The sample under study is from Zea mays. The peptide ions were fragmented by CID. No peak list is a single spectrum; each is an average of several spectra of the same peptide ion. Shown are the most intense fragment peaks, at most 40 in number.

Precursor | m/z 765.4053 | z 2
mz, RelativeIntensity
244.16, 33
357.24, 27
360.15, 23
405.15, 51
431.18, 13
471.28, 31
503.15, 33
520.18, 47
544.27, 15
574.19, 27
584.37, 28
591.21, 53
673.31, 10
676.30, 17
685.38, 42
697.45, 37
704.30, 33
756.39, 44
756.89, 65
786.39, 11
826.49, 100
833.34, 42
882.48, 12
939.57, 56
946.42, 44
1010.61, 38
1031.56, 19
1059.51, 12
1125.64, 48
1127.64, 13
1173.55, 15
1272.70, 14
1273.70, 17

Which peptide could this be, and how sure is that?
C(cam)PFDAIEIINLPK
Confidence: firm

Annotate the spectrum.
244.16,y2
357.24,y3
360.15,int(PFD)
405.15,b3
431.18,int(PFDA)
471.28,y4
520.18,b4
544.27,int(PFDAI)
584.37,y5
591.21,b5
673.31,int(PFDAIE)
676.30,a6
685.38,y12++
697.45,y6
704.30,b6
756.39,parent-H2O++
756.89,parent-H2O++ M+1
826.49,y7
833.34,b7
939.57,y8
946.42,b8
1010.61,y9
1059.51,b9
1125.64,y10
1173.55,b10
1272.70,y11
1273.70,y11 M+1

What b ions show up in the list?
b3, b4, b5, b6, b7, b8, b9 and b10.

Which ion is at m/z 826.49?
At m/z 826.49: y7, corresponding to the last 7 residues (EIINLPK), charge 1+.